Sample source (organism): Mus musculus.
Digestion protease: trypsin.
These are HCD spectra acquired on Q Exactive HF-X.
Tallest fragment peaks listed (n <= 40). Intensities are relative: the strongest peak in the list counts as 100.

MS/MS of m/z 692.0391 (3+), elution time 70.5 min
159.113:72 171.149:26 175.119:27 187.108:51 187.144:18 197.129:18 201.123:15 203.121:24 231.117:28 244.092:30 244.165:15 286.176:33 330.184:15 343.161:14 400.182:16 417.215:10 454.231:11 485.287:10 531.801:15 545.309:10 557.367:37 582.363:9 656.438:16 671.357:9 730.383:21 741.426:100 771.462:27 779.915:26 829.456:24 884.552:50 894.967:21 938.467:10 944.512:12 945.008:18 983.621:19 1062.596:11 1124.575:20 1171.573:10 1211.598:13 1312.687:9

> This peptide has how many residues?
Peptide length = 18 residues.

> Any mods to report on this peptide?
None.

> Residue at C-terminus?
R (arginine).

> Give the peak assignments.
175.119  y1 +R
545.309  y4 +EQL
741.426  y6 +PV
1312.687  y11
730.383  y12²⁺ +F
779.915  y13²⁺ +V
829.456  y14²⁺ +V
894.967  y15²⁺ +M
944.512  y16²⁺ +V
187.108  b2 +SV
286.176  b3 +V
417.215  b4 +M
159.113  a2
197.129  internal VP
203.121  internal VM-CO
231.117  internal VM
330.184  internal VVM
454.231  internal PVEQ
945.008  y16²⁺+i

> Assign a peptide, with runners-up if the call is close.
SVVMVVFDNDKVPVEQLR - confident
Probable co-eluting peptide: GVNEVLDVPLTVK/2 at m/z 691.90, with b4 400.182, y5 557.367, y6 656.438, y7 771.462, y9 983.621